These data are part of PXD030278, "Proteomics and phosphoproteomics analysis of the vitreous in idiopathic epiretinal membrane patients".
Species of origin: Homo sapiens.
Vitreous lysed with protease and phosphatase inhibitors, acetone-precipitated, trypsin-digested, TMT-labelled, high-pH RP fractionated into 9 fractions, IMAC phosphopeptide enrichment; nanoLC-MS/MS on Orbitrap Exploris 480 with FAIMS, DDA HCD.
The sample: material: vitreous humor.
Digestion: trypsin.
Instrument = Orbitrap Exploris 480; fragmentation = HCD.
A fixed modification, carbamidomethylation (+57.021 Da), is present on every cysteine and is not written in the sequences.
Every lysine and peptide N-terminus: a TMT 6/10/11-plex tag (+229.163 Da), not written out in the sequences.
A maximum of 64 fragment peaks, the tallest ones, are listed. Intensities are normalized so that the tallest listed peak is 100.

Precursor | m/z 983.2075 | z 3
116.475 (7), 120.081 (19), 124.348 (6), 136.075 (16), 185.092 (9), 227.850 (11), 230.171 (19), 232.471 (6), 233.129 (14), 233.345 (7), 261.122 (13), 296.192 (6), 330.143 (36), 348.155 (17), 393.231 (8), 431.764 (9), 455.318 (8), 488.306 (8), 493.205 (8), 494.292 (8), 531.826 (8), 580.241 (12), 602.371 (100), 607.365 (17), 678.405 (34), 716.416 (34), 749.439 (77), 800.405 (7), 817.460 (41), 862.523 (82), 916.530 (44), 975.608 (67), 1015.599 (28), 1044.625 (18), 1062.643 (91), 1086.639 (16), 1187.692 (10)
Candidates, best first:
#1 YTIAALLSPYSYSTTAVVTNPKE (confident, 99%)
Elemental formula: C130[13C]8H217N27[15N]2O41 | Theoretical neutral mass: 2946.5996 Da | From protein: Transthyretin (TTR, P02766) | Residues: 125-147 | Precursor neutral mass: 2946.601 Da
Ions assigned:
* 602.371 = y3
* 716.416 = y4
* 817.460 = y5
* 916.530 = y6
* 1015.599 = y7
* 1086.639 = y8
* 1187.692 = y9
* 393.231 = b1
* 607.365 = b3
* 678.405 = b4
* 749.439 = b5
* 862.523 = b6
* 975.608 = b7
* 1062.643 = b8
* 1044.625 = b8-18
* 185.092 = internal SP
* 233.129 = internal PY-28
* 261.122 = internal PY
* 330.143 = internal SPY-18
* 348.155 = internal SPY
* 455.318 = internal PK
* 136.075 = immonium Y
* 230.171 = cleaved tag